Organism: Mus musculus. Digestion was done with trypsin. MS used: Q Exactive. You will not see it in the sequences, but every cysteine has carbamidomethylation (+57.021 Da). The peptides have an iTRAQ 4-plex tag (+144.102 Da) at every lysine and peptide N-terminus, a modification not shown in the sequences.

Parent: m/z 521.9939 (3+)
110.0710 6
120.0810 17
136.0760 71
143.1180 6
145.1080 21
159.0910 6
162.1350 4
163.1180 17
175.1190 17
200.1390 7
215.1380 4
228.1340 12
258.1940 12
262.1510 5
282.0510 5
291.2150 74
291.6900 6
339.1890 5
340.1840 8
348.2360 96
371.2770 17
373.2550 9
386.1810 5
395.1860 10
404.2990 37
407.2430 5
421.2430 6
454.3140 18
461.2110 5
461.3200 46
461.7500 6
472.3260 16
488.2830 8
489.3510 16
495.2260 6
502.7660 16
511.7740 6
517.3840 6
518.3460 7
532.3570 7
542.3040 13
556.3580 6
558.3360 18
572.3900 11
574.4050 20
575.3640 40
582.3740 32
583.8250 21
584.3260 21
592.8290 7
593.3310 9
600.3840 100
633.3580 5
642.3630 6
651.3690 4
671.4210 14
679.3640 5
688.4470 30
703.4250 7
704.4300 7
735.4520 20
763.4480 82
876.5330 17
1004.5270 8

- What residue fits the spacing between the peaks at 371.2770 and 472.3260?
  The interval measures 101.0490 and matches threonine (T), residue mass 101.0477.

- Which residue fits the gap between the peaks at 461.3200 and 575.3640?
  The residue matching the gap of 114.0440 is asparagine (N), residue mass 114.0429.

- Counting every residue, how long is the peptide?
  The peptide has 11 residues.

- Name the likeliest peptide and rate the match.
  LLTQYILNLGK, probability 0.99

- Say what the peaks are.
  136.0760 [Imm-Y], 145.1080 [cleaved tag], 200.1390 [internal LN-CO], 215.1380 [internal LT], 228.1340 [internal LN], 258.1940 [b_1], 291.2150 [y_1], 348.2360 [y_2], 371.2770 [b_2], 454.3140 [b_3-H2O], 461.3200 [y_3], 472.3260 [b_3], 558.3360 [y_4-NH3], 572.3900 [a_4], 575.3640 [y_4], 582.3740 [b_4-H2O], 600.3840 [b_4], 671.4210 [y_5-NH3], 688.4470 [y_5], 735.4520 [a_5], 763.4480 [b_5], 876.5330 [b_6]

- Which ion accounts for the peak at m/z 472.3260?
  Peak at m/z 472.3260, assigned b_3: the first 3 residues (LLT), charge 1+.